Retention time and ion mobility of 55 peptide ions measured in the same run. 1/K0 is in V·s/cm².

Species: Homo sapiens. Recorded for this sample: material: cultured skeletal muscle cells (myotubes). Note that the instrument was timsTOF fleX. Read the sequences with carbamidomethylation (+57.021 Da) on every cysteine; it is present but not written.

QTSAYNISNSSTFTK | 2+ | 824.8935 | 19.2 min | 0.952
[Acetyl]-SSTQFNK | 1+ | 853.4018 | 10.5 min | 1.223
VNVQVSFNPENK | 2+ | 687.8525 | 23.8 min | 0.888
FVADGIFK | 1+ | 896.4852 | 28.4 min | 1.258
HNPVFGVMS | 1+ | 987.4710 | 24.8 min | 1.267
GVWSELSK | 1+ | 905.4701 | 21.5 min | 1.269
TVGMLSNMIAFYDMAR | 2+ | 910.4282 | 53.8 min | 1.032
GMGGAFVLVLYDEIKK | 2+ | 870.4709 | 50.8 min | 1.080
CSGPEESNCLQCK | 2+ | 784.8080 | 10.1 min | 0.906
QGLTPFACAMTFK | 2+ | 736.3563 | 38.2 min | 0.934
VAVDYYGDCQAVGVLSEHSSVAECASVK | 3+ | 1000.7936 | 31.6 min | 1.052
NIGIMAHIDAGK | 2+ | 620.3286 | 21.9 min | 0.862
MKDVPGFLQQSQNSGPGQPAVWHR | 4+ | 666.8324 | 27.6 min | 0.865
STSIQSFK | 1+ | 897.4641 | 12.3 min | 1.260
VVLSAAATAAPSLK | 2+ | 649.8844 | 17.5 min | 0.919
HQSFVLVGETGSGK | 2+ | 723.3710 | 18.0 min | 0.910
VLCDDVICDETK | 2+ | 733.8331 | 21.5 min | 0.910
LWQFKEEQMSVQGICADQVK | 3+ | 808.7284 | 33.3 min | 0.864
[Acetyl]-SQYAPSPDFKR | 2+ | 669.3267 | 20.3 min | 0.889
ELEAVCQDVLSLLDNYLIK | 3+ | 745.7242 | 64.1 min | 0.893
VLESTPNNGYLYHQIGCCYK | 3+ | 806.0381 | 25.3 min | 0.899
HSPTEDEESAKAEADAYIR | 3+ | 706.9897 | 18.8 min | 0.902
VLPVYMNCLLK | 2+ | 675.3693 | 39.6 min | 0.876
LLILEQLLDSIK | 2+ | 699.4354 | 61.4 min | 0.922
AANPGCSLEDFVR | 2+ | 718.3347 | 29.5 min | 0.911
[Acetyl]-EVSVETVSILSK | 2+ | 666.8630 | 30.3 min | 0.875
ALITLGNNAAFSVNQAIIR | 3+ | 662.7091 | 45.3 min | 0.863
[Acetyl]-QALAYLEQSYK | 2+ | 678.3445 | 19.2 min | 0.883
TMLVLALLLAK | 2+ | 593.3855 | 58.6 min | 0.875
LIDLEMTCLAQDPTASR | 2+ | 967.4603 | 39.1 min | 1.032
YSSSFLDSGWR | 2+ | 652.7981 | 30.0 min | 0.854
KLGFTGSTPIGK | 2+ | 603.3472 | 17.7 min | 0.870
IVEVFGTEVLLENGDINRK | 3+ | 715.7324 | 39.4 min | 0.894
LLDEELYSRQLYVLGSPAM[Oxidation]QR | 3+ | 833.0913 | 48.4 min | 0.933
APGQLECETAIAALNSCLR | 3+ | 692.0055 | 38.0 min | 0.884
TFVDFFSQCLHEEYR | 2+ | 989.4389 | 43.6 min | 1.083
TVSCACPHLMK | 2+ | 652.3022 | 12.0 min | 0.880
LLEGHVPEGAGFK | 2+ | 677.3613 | 20.6 min | 0.873
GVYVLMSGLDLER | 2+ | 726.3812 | 43.0 min | 0.928
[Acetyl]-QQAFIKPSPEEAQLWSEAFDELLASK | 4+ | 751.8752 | 36.3 min | 0.940
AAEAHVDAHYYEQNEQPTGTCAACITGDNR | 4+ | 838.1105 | 19.5 min | 0.954
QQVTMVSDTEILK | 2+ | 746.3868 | 28.0 min | 0.942
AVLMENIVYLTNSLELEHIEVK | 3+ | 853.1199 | 56.0 min | 0.969
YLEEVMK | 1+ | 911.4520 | 18.6 min | 1.266
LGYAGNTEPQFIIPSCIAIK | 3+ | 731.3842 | 46.8 min | 0.882
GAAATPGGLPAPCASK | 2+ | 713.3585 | 17.8 min | 0.906
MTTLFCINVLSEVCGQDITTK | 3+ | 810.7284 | 54.3 min | 0.910
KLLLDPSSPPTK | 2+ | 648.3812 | 19.7 min | 0.870
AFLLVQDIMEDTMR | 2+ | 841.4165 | 56.1 min | 0.980
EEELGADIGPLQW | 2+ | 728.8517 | 46.7 min | 0.887
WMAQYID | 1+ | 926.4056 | 31.3 min | 1.265
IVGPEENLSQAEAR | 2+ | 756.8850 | 19.4 min | 0.919
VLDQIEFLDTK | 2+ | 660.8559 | 35.8 min | 0.878
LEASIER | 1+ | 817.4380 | 11.5 min | 1.196
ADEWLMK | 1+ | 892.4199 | 21.9 min | 1.252